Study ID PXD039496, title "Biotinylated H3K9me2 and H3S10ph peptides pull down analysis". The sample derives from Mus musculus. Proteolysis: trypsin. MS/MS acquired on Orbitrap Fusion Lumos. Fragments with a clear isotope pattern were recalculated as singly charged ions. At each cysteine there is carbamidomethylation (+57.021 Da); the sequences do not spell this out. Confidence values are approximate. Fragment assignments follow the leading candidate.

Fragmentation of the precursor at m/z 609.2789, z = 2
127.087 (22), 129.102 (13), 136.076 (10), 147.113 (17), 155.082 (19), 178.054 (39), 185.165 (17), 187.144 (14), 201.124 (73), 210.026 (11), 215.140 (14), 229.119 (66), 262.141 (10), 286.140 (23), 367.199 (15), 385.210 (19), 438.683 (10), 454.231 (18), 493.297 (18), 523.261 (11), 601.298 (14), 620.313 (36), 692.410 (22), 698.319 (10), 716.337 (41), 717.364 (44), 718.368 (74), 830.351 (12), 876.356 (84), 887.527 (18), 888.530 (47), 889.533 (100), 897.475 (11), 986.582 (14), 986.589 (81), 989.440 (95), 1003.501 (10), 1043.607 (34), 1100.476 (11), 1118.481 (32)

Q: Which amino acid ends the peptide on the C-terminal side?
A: Lysine (K).

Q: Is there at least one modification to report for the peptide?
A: Yes, the peptide has formylation on S5.

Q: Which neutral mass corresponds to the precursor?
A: Computed: 1216.543 Da. Method: (m/z − 1.00728) × 2.

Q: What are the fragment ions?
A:
129.10  y1-H2O
136.08  imm(Y)
147.11  y1
201.12  a2
229.12  b2
367.20  y3
438.68  y7++
454.23  y4
601.30  y5
698.32  y6-H2O
876.36  y7
989.44  y8
1100.48  y9-H2O
1118.48  y9

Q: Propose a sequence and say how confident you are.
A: VELCS(fo)FSGYK (90%)